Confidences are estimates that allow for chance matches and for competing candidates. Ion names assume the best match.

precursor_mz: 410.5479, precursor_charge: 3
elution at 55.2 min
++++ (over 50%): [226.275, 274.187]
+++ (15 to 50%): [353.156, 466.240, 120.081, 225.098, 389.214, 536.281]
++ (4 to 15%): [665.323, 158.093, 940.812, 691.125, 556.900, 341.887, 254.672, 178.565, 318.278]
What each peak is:
274.187 → y(2) +VR
389.214 → y(3) +D
536.281 → y(4) +F
665.323 → y(5) +E
225.098 → b(2) +SH
353.156 → b(3) +Q
466.240 → b(4) +L
158.093 → y(1)-NH3
120.081 → imm(F)
Candidates, best first:
#1 SHQLVEFDVR, secure, 99%
Formula: C54H84N16O17; Precursor error: +1.5 ppm; Bond coverage: 7 of 9; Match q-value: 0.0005; Measured neutral mass: 1228.622 Da; Cleavage: one end was not made by the enzyme; Order not shown by the fragments: S1-H2, V9-R10

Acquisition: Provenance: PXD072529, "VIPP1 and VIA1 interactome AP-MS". The study's record names Synechocystis sp. PCC 6803 and Chlamydomonas reinhardtii. Proteins were cut into peptides with trypsin. Fragmentation mode: HCD.